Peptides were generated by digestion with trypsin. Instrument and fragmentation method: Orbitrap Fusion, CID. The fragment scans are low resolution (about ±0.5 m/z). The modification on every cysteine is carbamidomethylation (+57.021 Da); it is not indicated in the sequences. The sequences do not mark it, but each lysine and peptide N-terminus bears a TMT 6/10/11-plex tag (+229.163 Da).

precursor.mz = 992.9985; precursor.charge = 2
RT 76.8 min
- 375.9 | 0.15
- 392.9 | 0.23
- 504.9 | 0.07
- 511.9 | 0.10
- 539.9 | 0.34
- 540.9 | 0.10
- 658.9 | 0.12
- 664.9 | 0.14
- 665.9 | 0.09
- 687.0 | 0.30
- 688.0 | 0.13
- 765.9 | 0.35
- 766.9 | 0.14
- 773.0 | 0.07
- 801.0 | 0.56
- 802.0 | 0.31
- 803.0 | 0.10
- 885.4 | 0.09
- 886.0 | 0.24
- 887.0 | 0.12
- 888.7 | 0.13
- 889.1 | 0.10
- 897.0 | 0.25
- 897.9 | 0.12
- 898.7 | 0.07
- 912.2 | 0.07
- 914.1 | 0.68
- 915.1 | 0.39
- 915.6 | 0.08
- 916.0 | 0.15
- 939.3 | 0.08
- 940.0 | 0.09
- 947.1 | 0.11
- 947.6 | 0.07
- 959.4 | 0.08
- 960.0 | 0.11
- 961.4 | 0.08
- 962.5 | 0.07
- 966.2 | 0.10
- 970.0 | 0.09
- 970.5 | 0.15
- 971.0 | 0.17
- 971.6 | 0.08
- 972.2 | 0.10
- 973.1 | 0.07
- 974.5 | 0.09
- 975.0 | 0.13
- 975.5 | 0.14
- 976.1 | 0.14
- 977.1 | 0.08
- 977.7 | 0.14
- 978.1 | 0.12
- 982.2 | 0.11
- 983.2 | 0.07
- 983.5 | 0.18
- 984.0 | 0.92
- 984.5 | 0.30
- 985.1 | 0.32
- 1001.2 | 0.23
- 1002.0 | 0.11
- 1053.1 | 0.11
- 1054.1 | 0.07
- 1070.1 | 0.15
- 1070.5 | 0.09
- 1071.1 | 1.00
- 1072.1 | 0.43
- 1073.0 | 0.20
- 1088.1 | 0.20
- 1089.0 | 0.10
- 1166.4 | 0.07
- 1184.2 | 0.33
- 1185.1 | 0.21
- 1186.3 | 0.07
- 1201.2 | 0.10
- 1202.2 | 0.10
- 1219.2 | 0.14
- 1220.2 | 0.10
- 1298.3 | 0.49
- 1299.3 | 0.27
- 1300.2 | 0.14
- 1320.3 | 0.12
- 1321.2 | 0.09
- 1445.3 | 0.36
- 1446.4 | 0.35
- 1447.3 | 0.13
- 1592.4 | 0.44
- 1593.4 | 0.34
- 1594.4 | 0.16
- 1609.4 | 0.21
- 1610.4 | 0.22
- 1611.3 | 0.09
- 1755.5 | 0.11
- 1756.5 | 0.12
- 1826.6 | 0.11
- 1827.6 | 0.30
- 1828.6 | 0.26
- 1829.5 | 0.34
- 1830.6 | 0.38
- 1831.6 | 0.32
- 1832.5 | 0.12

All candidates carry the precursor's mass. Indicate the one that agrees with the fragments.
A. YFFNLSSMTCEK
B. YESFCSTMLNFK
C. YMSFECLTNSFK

Answer A: YFFNLSSMTCEK.

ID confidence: 0.99
Peak identities:
- y1, 375.9
- b1, 392.9
- y2, 504.9
- a2, 511.9
- b2, 539.9
- b2+i, 540.9
- a3, 658.9
- y3, 664.9
- b3, 687.0
- b3+i, 688.0
- y4, 765.9
- y4+i, 766.9
- a4, 773.0
- b4, 801.0
- b4+i, 802.0
- y5, 897.0
- y5+i, 897.9
- b5, 914.1
- b5+i, 915.1
- p-H2O^2, 983.5
- y6, 984.0
- b6, 1001.2
- b6+i, 1002.0
- y7-H2O, 1053.1
- b7-H2O, 1070.1
- y7, 1071.1
- y7+i, 1072.1
- b7, 1088.1
- b7+i, 1089.0
- y8-H2O, 1166.4
- y8, 1184.2
- y8+i, 1185.1
- b8-H2O, 1201.2
- b8-NH3, 1202.2
- b8, 1219.2
- b8+i, 1220.2
- y9, 1298.3
- y9+i, 1299.3
- b9, 1320.3
- b9+i, 1321.2
- y10, 1445.3
- y10+i, 1446.4
- y11, 1592.4
- y11+i, 1593.4
- b11, 1609.4
- b11+i, 1610.4